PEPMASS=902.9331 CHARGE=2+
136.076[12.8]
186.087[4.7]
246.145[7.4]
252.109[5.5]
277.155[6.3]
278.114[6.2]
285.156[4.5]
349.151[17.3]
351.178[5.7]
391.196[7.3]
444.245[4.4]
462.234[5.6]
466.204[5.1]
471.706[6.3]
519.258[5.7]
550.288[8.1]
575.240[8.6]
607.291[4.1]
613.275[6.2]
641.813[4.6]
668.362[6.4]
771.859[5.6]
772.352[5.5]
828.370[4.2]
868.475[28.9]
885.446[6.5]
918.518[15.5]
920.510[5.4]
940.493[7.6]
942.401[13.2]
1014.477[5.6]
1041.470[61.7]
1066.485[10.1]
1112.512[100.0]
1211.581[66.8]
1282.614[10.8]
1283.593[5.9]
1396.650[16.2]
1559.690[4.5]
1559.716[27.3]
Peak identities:
246.145 → y2
252.109 → b2
351.178 → b3
466.204 → b4
613.275 → b5
828.370 → b7
942.401 → b8
471.706 → b8^2
1041.470 → b9
1112.512 → b10
1211.581 → b11
1282.614 → b12
641.813 → b12^2
1396.650 → b13
1559.716 → b14
391.196 → y3-H2O
771.859 → b14-NH3^2
186.087 → AN internal
277.155 → YI internal
278.114 → NY internal
285.156 → NVA internal
349.151 → ANY internal
462.234 → ANYI internal
136.076 → imm. Y
Match: NHVDFSQNVAVANYIN
Conf.: 0.99
PTMs: none
Molecular formula: C79H117N23O26
Monoisotopic mass: 1803.8540 Da
Precursor mass error: -1.3 ppm
Bond coverage: 12 of 15
Protein match: Neuroserpin (SERPINI1, Q99574)
Location: 137-152
Measured neutral mass: 1803.852 Da

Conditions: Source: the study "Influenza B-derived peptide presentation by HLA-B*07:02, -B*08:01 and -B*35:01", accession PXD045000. The sample was obtained from Homo sapiens. No protease digestion was performed before the peptides were measured. Instrument for these spectra: Q Exactive.